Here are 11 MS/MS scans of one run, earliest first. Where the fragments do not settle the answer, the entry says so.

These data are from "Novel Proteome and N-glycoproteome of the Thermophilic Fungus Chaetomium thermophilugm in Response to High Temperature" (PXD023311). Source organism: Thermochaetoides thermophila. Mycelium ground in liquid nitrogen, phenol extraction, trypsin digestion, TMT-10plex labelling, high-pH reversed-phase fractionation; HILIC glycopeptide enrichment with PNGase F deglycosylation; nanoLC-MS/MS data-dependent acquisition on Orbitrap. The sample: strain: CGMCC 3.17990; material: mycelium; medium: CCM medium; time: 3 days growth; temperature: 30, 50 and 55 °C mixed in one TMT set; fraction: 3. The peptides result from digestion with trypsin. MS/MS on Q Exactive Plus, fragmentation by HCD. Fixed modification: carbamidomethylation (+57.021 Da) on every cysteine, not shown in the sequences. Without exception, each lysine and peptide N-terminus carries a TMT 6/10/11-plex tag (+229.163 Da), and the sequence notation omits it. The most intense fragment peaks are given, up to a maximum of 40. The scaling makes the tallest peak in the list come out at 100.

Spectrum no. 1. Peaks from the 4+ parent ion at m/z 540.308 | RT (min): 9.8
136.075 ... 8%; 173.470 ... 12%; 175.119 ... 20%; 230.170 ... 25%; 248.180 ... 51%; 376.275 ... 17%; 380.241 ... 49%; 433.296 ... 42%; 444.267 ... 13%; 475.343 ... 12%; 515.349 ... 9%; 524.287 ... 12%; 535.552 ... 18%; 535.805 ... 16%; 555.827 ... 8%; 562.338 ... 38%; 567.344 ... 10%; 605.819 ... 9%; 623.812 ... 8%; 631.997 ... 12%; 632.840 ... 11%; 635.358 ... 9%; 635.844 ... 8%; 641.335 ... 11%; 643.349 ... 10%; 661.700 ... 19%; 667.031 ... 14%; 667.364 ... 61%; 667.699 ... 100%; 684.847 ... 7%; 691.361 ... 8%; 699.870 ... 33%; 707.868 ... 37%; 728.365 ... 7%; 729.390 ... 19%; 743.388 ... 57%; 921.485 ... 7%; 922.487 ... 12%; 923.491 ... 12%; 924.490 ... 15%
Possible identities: {"KGDQCYASSAVKR with an M+1 precursor": "99%"}
Formula: C84[13C]12H160N23[15N]3O27S
Annotation:
136.075 ... 8% [imm Y]; 173.470 ... 12% [?]; 175.119 ... 20% [y1]; 230.170 ... 25% [cleaved tag]; 248.180 ... 51% [?]; 376.275 ... 17% [?]; 380.241 ... 49% [b3++]; 433.296 ... 42% [?]; 444.267 ... 13% [b4++]; 475.343 ... 12% [?]; 515.349 ... 9% [y2-NH3]; 524.287 ... 12% [b5++]; 535.552 ... 18% [precursor-H2O++++]; 535.805 ... 16% [precursor-NH3++++]; 555.827 ... 8% [y8++]; 562.338 ... 38% [?]; 567.344 ... 10% [?]; 605.819 ... 9% [b6++]; 623.812 ... 8% [?]; 631.997 ... 12% [?]; 632.840 ... 11% [?]; 635.358 ... 9% [?]; 635.844 ... 8% [y9++]; 641.335 ... 11% [b7++]; 643.349 ... 10% [?]; 661.700 ... 19% [b12+++]; 667.031 ... 14% [?]; 667.364 ... 61% [?]; 667.699 ... 100% [?]; 684.847 ... 7% [b8++]; 691.361 ... 8% [y10-NH3++]; 699.870 ... 33% [y10++]; 707.868 ... 37% [?]; 728.365 ... 7% [b9++]; 729.390 ... 19% [?]; 743.388 ... 57% [?]; 921.485 ... 7% [?]; 922.487 ... 12% [?]; 923.491 ... 12% [?]; 924.490 ... 15% [?]

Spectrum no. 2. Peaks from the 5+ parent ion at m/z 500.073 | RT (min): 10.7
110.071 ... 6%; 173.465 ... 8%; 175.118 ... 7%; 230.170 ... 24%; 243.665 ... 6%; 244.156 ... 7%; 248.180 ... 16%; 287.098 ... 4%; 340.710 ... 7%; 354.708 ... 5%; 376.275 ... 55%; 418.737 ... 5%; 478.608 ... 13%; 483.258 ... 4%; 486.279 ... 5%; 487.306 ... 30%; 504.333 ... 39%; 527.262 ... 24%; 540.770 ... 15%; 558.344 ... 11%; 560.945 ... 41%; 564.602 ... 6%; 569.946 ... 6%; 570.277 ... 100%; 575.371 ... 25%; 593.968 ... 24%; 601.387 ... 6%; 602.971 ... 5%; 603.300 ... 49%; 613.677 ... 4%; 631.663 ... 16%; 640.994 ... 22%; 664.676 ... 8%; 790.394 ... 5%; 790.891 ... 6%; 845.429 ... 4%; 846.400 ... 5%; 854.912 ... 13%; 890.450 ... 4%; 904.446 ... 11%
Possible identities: {"RGQHQEDVERDEVLAQK with an M+1 precursor": "99%"}
Formula: C99[13C]8H177N31[15N]2O35
Annotation:
110.071 ... 6% [imm H]; 173.465 ... 8% [?]; 175.118 ... 7% [?]; 230.170 ... 24% [cleaved tag]; 243.665 ... 6% [?]; 244.156 ... 7% [y2-NH3++]; 248.180 ... 16% [?]; 287.098 ... 4% [?]; 340.710 ... 7% [?]; 354.708 ... 5% [b4++]; 376.275 ... 55% [y1]; 418.737 ... 5% [b5++]; 478.608 ... 13% [?]; 483.258 ... 4% [b6++]; 486.279 ... 5% [?]; 487.306 ... 30% [y2-NH3]; 504.333 ... 39% [y2]; 527.262 ... 24% [b11+++]; 540.770 ... 15% [b7++]; 558.344 ... 11% [y3-NH3]; 560.945 ... 41% [?]; 564.602 ... 6% [?]; 569.946 ... 6% [?]; 570.277 ... 100% [b12+++]; 575.371 ... 25% [y3]; 593.968 ... 24% [?]; 601.387 ... 6% [?]; 602.971 ... 5% [?]; 603.300 ... 49% [b13+++]; 613.677 ... 4% [?]; 631.663 ... 16% [?]; 640.994 ... 22% [b14+++]; 664.676 ... 8% [b15+++]; 790.394 ... 5% [b11++]; 790.891 ... 6% [b11++ isotope]; 845.429 ... 4% [?]; 846.400 ... 5% [b12-NH3++]; 854.912 ... 13% [b12++]; 890.450 ... 4% [?]; 904.446 ... 11% [b13++]

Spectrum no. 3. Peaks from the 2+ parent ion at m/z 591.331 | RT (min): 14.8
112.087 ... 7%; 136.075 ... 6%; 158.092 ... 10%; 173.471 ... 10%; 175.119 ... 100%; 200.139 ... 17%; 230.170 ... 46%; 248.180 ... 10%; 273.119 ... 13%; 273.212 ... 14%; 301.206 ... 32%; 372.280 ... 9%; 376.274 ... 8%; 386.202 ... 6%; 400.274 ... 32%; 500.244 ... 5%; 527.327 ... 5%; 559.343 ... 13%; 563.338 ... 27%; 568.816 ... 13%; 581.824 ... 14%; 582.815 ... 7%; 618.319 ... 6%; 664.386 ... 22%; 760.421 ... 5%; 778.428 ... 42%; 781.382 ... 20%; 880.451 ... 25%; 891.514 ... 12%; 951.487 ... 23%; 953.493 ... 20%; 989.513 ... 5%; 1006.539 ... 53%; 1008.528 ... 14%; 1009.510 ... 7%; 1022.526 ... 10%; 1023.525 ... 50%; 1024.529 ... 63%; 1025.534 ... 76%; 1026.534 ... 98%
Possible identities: {"AVYTNLDR with an M+1 precursor": "99%"}
Formula: C49[13C]4H86N13[15N]O16
Annotation:
112.087 ... 7% [imm R-NH3]; 136.075 ... 6% [imm Y]; 158.092 ... 10% [y1-NH3]; 173.471 ... 10% [?]; 175.119 ... 100% [y1]; 200.139 ... 17% [?]; 230.170 ... 46% [cleaved tag]; 248.180 ... 10% [?]; 273.119 ... 13% [y2-NH3]; 273.212 ... 14% [a1]; 301.206 ... 32% [b1]; 372.280 ... 9% [a2]; 376.274 ... 8% [?]; 386.202 ... 6% [y3-NH3]; 400.274 ... 32% [b2]; 500.244 ... 5% [y4-NH3]; 527.327 ... 5% [?]; 559.343 ... 13% [?]; 563.338 ... 27% [b3]; 568.816 ... 13% [?]; 581.824 ... 14% [precursor-H2O++]; 582.815 ... 7% [?]; 618.319 ... 6% [y5]; 664.386 ... 22% [b4]; 760.421 ... 5% [b5-H2O]; 778.428 ... 42% [b5]; 781.382 ... 20% [y6]; 880.451 ... 25% [y7]; 891.514 ... 12% [b6]; 951.487 ... 23% [?]; 953.493 ... 20% [?]; 989.513 ... 5% [b7-NH3]; 1006.539 ... 53% [b7]; 1008.528 ... 14% [?]; 1009.510 ... 7% [?]; 1022.526 ... 10% [?]; 1023.525 ... 50% [?]; 1024.529 ... 63% [?]; 1025.534 ... 76% [?]; 1026.534 ... 98% [?]

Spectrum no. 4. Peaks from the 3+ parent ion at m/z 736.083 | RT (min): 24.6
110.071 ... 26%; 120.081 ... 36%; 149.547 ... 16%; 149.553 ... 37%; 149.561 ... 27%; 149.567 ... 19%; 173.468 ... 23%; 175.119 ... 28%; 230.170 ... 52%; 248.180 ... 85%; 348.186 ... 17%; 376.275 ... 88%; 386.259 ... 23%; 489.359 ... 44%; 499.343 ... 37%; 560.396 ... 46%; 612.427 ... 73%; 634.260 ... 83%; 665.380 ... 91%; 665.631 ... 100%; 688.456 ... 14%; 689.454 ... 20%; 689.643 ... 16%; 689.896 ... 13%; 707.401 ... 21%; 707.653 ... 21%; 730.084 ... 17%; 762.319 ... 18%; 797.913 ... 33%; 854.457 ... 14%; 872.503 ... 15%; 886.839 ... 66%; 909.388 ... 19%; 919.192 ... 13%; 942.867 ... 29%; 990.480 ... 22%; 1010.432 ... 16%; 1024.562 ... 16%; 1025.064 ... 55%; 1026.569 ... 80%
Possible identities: {"GVIIPTTQEEAQQALK and a sodium ion in place of a proton (+21.982 Da), position not fixed by the fragments": "40%"}
Annotation:
110.071 ... 26% [?]; 120.081 ... 36% [?]; 149.547 ... 16% [?]; 149.553 ... 37% [?]; 149.561 ... 27% [?]; 149.567 ... 19% [?]; 173.468 ... 23% [?]; 175.119 ... 28% [?]; 230.170 ... 52% [cleaved tag]; 248.180 ... 85% [?]; 348.186 ... 17% [?]; 376.275 ... 88% [y1]; 386.259 ... 23% [b2]; 489.359 ... 44% [y2]; 499.343 ... 37% [b3]; 560.396 ... 46% [y3]; 612.427 ... 73% [b4]; 634.260 ... 83% [?]; 665.380 ... 91% [?]; 665.631 ... 100% [?]; 688.456 ... 14% [y4]; 689.454 ... 20% [?]; 689.643 ... 16% [?]; 689.896 ... 13% [?]; 707.401 ... 21% [?]; 707.653 ... 21% [?]; 730.084 ... 17% [precursor-H2O+++]; 762.319 ... 18% [?]; 797.913 ... 33% [y12++]; 854.457 ... 14% [y13++]; 872.503 ... 15% [?]; 886.839 ... 66% [?]; 909.388 ... 19% [?]; 919.192 ... 13% [?]; 942.867 ... 29% [?]; 990.480 ... 22% [?]; 1010.432 ... 16% [?]; 1024.562 ... 16% [?]; 1025.064 ... 55% [?]; 1026.569 ... 80% [?]

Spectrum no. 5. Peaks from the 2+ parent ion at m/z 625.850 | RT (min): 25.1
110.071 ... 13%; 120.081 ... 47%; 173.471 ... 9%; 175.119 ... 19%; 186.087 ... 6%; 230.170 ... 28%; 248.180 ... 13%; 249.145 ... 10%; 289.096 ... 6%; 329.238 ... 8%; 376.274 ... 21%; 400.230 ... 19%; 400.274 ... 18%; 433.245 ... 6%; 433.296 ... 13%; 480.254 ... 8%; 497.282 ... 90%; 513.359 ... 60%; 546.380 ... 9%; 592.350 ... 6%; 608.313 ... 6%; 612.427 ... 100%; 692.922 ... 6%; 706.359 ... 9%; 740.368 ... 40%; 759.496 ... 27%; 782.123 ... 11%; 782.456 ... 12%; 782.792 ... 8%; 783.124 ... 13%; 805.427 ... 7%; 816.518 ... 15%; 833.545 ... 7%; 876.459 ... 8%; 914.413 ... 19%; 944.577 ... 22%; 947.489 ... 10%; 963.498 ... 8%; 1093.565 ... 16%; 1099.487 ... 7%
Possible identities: {"FQ[Deamidated]EAVASLR": "80%"}
Annotation:
110.071 ... 13% [?]; 120.081 ... 47% [imm F]; 173.471 ... 9% [?]; 175.119 ... 19% [y1]; 186.087 ... 6% [?]; 230.170 ... 28% [cleaved tag]; 248.180 ... 13% [?]; 249.145 ... 10% [?]; 289.096 ... 6% [?]; 329.238 ... 8% [?]; 376.274 ... 21% [?]; 400.230 ... 19% [?]; 400.274 ... 18% [?]; 433.245 ... 6% [?]; 433.296 ... 13% [?]; 480.254 ... 8% [?]; 497.282 ... 90% [?]; 513.359 ... 60% [?]; 546.380 ... 9% [?]; 592.350 ... 6% [?]; 608.313 ... 6% [?]; 612.427 ... 100% [?]; 692.922 ... 6% [?]; 706.359 ... 9% [b4]; 740.368 ... 40% [?]; 759.496 ... 27% [?]; 782.123 ... 11% [?]; 782.456 ... 12% [?]; 782.792 ... 8% [?]; 783.124 ... 13% [?]; 805.427 ... 7% [b5]; 816.518 ... 15% [?]; 833.545 ... 7% [?]; 876.459 ... 8% [b6]; 914.413 ... 19% [?]; 944.577 ... 22% [?]; 947.489 ... 10% [?]; 963.498 ... 8% [b7]; 1093.565 ... 16% [?]; 1099.487 ... 7% [?]

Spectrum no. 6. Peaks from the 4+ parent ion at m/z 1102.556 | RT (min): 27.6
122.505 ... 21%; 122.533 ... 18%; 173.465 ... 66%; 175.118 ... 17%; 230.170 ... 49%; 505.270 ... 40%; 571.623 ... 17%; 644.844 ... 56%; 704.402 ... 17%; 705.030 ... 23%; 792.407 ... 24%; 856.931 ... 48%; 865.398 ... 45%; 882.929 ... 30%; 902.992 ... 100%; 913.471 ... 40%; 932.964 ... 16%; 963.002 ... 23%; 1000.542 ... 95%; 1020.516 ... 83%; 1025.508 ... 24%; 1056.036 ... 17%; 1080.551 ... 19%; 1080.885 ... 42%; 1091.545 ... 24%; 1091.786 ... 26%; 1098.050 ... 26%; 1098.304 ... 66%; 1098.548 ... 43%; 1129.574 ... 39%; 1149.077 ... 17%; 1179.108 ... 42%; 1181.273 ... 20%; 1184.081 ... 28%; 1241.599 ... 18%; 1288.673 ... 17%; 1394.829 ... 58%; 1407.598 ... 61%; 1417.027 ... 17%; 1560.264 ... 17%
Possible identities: {"GTGFGVRPTAN[Deamidated]TGHELVDAFVWVKPGGESDGTSDTSAAR with an M+1 precursor": "90%"}
Formula: C186[13C]8H299N51[15N]2O64
Annotation:
122.505 ... 21% [?]; 122.533 ... 18% [?]; 173.465 ... 66% [?]; 175.118 ... 17% [y1]; 230.170 ... 49% [cleaved tag]; 505.270 ... 40% [y5]; 571.623 ... 17% [b15+++]; 644.844 ... 56% [b11++]; 704.402 ... 17% [?]; 705.030 ... 23% [?]; 792.407 ... 24% [b14++]; 856.931 ... 48% [b15++]; 865.398 ... 45% [y9]; 882.929 ... 30% [y16++]; 902.992 ... 100% [?]; 913.471 ... 40% [b16++]; 932.964 ... 16% [?]; 963.002 ... 23% [b17++]; 1000.542 ... 95% [b24+++]; 1020.516 ... 83% [b18++]; 1025.508 ... 24% [y18++]; 1056.036 ... 17% [b19++]; 1080.551 ... 19% [?]; 1080.885 ... 42% [?]; 1091.545 ... 24% [?]; 1091.786 ... 26% [?]; 1098.050 ... 26% [precursor-NH3++++]; 1098.304 ... 66% [precursor-NH3++++ isotope]; 1098.548 ... 43% [precursor-NH3++++ 2nd isotope]; 1129.574 ... 39% [b20++]; 1149.077 ... 17% [?]; 1179.108 ... 42% [b21++]; 1181.273 ... 20% [b30+++]; 1184.081 ... 28% [y21++]; 1241.599 ... 18% [y22++]; 1288.673 ... 17% [b11]; 1394.829 ... 58% [?]; 1407.598 ... 61% [y15]; 1417.027 ... 17% [?]; 1560.264 ... 17% [?]

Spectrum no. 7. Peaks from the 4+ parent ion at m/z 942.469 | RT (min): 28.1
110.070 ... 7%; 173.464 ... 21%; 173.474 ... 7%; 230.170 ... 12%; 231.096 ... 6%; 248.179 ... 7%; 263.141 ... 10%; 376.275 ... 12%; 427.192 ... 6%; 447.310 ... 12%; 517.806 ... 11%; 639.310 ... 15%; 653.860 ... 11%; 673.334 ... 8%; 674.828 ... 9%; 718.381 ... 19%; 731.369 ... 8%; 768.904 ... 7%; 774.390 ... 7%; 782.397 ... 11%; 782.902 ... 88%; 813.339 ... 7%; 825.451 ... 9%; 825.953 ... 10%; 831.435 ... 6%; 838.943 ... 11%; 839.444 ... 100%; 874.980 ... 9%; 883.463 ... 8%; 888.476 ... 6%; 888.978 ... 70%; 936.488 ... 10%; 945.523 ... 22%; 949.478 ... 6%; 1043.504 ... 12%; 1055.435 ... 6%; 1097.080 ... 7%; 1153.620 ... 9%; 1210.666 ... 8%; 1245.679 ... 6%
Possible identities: {"KFANDTGNEELVLPGSGQQEENQTETEVIM with an M+1 precursor": "85%"}
Formula: C154[13C]8H259N39[15N]2O59S
Annotation:
110.070 ... 7% [?]; 173.464 ... 21% [?]; 173.474 ... 7% [?]; 230.170 ... 12% [cleaved tag]; 231.096 ... 6% [internal-TE]; 248.179 ... 7% [?]; 263.141 ... 10% [y2]; 376.275 ... 12% [?]; 427.192 ... 6% [internal-PGSGQ]; 447.310 ... 12% [?]; 517.806 ... 11% [b5++]; 639.310 ... 15% [?]; 653.860 ... 11% [b8++]; 673.334 ... 8% [?]; 674.828 ... 9% [?]; 718.381 ... 19% [b9++]; 731.369 ... 8% [?]; 768.904 ... 7% [?]; 774.390 ... 7% [b10-NH3++]; 782.397 ... 11% [?]; 782.902 ... 88% [b10++]; 813.339 ... 7% [?]; 825.451 ... 9% [?]; 825.953 ... 10% [?]; 831.435 ... 6% [?]; 838.943 ... 11% [?]; 839.444 ... 100% [b11++]; 874.980 ... 9% [?]; 883.463 ... 8% [?]; 888.476 ... 6% [?]; 888.978 ... 70% [b12++]; 936.488 ... 10% [?]; 945.523 ... 22% [b13++]; 949.478 ... 6% [?]; 1043.504 ... 12% [?]; 1055.435 ... 6% [?]; 1097.080 ... 7% [?]; 1153.620 ... 9% [?]; 1210.666 ... 8% [?]; 1245.679 ... 6% [?]

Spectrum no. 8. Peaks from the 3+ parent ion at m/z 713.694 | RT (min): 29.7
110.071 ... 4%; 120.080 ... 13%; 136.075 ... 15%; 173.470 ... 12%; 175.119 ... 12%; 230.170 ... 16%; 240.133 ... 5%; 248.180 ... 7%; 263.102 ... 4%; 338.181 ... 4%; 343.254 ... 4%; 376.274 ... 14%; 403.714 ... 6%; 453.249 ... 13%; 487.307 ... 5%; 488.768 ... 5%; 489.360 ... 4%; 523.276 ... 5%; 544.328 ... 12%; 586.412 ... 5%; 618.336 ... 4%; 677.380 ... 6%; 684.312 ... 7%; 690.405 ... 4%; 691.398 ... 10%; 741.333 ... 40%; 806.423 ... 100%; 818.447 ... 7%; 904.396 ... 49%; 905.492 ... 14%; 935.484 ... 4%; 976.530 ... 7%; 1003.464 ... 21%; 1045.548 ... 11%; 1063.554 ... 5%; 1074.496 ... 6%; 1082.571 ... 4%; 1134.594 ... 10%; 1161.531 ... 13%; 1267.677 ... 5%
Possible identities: {"IGSGFDVASAVYGSCVYR with an M+2 precursor": "99%"}
Formula: C92[13C]4H146N23[15N]O29S
Annotation:
110.071 ... 4% [?]; 120.080 ... 13% [imm F]; 136.075 ... 15% [imm Y]; 173.470 ... 12% [?]; 175.119 ... 12% [y1]; 230.170 ... 16% [cleaved tag]; 240.133 ... 5% [?]; 248.180 ... 7% [?]; 263.102 ... 4% [internal-FD]; 338.181 ... 4% [y2]; 343.254 ... 4% [b1]; 376.274 ... 14% [?]; 403.714 ... 6% [?]; 453.249 ... 13% [?]; 487.307 ... 5% [b3]; 488.768 ... 5% [?]; 489.360 ... 4% [?]; 523.276 ... 5% [?]; 544.328 ... 12% [b4]; 586.412 ... 5% [?]; 618.336 ... 4% [?]; 677.380 ... 6% [?]; 684.312 ... 7% [y5]; 690.405 ... 4% [?]; 691.398 ... 10% [b5]; 741.333 ... 40% [y6]; 806.423 ... 100% [b6]; 818.447 ... 7% [?]; 904.396 ... 49% [y7]; 905.492 ... 14% [b7]; 935.484 ... 4% [?]; 976.530 ... 7% [b8]; 1003.464 ... 21% [y8]; 1045.548 ... 11% [b9-H2O]; 1063.554 ... 5% [b9]; 1074.496 ... 6% [y9]; 1082.571 ... 4% [?]; 1134.594 ... 10% [b10]; 1161.531 ... 13% [y10]; 1267.677 ... 5% [?]

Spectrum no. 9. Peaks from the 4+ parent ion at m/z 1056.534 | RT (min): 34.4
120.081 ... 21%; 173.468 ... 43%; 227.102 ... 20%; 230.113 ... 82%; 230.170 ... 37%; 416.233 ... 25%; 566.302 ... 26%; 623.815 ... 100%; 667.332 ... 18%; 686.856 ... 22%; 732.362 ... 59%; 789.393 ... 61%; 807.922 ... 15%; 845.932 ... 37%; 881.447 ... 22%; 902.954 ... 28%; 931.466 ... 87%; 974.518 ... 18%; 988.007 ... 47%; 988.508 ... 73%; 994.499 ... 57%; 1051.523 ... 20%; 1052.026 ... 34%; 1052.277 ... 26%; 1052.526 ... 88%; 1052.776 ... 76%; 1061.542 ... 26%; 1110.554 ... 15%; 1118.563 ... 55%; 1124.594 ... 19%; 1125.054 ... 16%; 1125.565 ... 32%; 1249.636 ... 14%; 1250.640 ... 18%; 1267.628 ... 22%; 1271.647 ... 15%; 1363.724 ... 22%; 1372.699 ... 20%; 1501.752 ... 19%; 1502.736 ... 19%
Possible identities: {"ADFLRPSDDSPFINGIFNPEFIETFYPQSSASRAR with an M+2 precursor": "85%"}
Formula: C189[13C]4H283N48[15N]O58
Annotation:
120.081 ... 21% [imm F]; 173.468 ... 43% [?]; 227.102 ... 20% [internal-PE]; 230.113 ... 82% [?]; 230.170 ... 37% [cleaved tag]; 416.233 ... 25% [b2]; 566.302 ... 26% [b8++]; 623.815 ... 100% [b9++]; 667.332 ... 18% [b10++]; 686.856 ... 22% [?]; 732.362 ... 59% [?]; 789.393 ... 61% [b12++]; 807.922 ... 15% [?]; 845.932 ... 37% [b13++]; 881.447 ... 22% [?]; 902.954 ... 28% [b14++]; 931.466 ... 87% [b15++]; 974.518 ... 18% [?]; 988.007 ... 47% [b16++]; 988.508 ... 73% [b16++ isotope]; 994.499 ... 57% [?]; 1051.523 ... 20% [precursor-H2O++++]; 1052.026 ... 34% [?]; 1052.277 ... 26% [?]; 1052.526 ... 88% [?]; 1052.776 ... 76% [?]; 1061.542 ... 26% [b17++]; 1110.554 ... 15% [?]; 1118.563 ... 55% [b18++]; 1124.594 ... 19% [?]; 1125.054 ... 16% [?]; 1125.565 ... 32% [?]; 1249.636 ... 14% [?]; 1250.640 ... 18% [?]; 1267.628 ... 22% [?]; 1271.647 ... 15% [?]; 1363.724 ... 22% [?]; 1372.699 ... 20% [?]; 1501.752 ... 19% [?]; 1502.736 ... 19% [?]

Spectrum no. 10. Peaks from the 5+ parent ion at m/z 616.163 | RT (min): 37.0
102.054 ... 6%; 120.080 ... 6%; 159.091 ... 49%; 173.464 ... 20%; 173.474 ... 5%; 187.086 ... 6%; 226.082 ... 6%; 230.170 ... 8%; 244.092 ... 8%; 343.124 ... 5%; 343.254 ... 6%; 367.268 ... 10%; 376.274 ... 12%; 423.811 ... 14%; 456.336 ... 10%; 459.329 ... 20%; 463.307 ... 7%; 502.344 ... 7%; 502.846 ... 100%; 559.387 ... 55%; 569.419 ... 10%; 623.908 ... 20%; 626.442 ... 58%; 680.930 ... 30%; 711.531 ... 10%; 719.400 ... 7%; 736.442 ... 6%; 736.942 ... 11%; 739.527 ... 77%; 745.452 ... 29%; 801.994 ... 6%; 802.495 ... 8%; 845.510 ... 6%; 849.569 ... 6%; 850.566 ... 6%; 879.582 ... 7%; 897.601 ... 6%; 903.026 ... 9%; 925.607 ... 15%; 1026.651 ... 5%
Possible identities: {"LLLGIWTSGTDSIENELSALKK with an M+1 precursor": "99%"}
Formula: C131[13C]12H238N29[15N]3O41
Annotation:
102.054 ... 6% [imm E]; 120.080 ... 6% [?]; 159.091 ... 49% [imm W]; 173.464 ... 20% [?]; 173.474 ... 5% [?]; 187.086 ... 6% [?]; 226.082 ... 6% [internal-EN-H2O]; 230.170 ... 8% [cleaved tag]; 244.092 ... 8% [internal-EN]; 343.124 ... 5% [?]; 343.254 ... 6% [b1]; 367.268 ... 10% [y2++]; 376.274 ... 12% [y1]; 423.811 ... 14% [y3++]; 456.336 ... 10% [b2]; 459.329 ... 20% [y4++]; 463.307 ... 7% [?]; 502.344 ... 7% [?]; 502.846 ... 100% [y5++]; 559.387 ... 55% [y6++]; 569.419 ... 10% [b3]; 623.908 ... 20% [y7++]; 626.442 ... 58% [b4]; 680.930 ... 30% [y8++]; 711.531 ... 10% [a5]; 719.400 ... 7% [?]; 736.442 ... 6% [y9-H2O++]; 736.942 ... 11% [y9-NH3++]; 739.527 ... 77% [b5]; 745.452 ... 29% [y9++]; 801.994 ... 6% [y10++]; 802.495 ... 8% [y10++ isotope]; 845.510 ... 6% [y11++]; 849.569 ... 6% [?]; 850.566 ... 6% [?]; 879.582 ... 7% [?]; 897.601 ... 6% [?]; 903.026 ... 9% [y12++]; 925.607 ... 15% [b6]; 1026.651 ... 5% [b7]

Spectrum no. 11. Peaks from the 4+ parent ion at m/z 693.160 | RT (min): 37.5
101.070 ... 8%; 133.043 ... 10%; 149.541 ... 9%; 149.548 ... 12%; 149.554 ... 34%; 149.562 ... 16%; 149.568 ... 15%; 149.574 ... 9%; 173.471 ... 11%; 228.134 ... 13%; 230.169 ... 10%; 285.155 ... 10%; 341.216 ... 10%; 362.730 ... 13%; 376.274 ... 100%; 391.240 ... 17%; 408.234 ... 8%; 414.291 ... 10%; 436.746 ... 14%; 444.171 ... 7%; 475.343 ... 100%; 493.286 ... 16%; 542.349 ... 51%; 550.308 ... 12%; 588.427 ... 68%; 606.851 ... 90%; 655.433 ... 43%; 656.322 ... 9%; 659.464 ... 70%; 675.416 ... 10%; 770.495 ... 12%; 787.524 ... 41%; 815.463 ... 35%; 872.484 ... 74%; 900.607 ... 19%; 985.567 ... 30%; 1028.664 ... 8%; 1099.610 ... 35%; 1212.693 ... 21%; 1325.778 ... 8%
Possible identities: {"LAQICGLNLIVDAEQLQALVK with an M+2 precursor": "99%"}
Formula: C118[13C]8H217N29[15N]2O35S
Annotation:
101.070 ... 8% [imm Q]; 133.043 ... 10% [imm C(cam)]; 149.541 ... 9% [?]; 149.548 ... 12% [?]; 149.554 ... 34% [?]; 149.562 ... 16% [?]; 149.568 ... 15% [?]; 149.574 ... 9% [?]; 173.471 ... 11% [?]; 228.134 ... 13% [internal-LN]; 230.169 ... 10% [cleaved tag]; 285.155 ... 10% [internal-GLN]; 341.216 ... 10% [internal-LNL]; 362.730 ... 13% [?]; 376.274 ... 100% [y1]; 391.240 ... 17% [?]; 408.234 ... 8% [?]; 414.291 ... 10% [b2]; 436.746 ... 14% [?]; 444.171 ... 7% [internal-DAEQ]; 475.343 ... 100% [y2]; 493.286 ... 16% [?]; 542.349 ... 51% [b3]; 550.308 ... 12% [?]; 588.427 ... 68% [y3]; 606.851 ... 90% [?]; 655.433 ... 43% [b4]; 656.322 ... 9% [?]; 659.464 ... 70% [y4]; 675.416 ... 10% [?]; 770.495 ... 12% [y5-NH3]; 787.524 ... 41% [y5]; 815.463 ... 35% [b5]; 872.484 ... 74% [b6]; 900.607 ... 19% [y6]; 985.567 ... 30% [b7]; 1028.664 ... 8% [y7]; 1099.610 ... 35% [b8]; 1212.693 ... 21% [b9]; 1325.778 ... 8% [b10]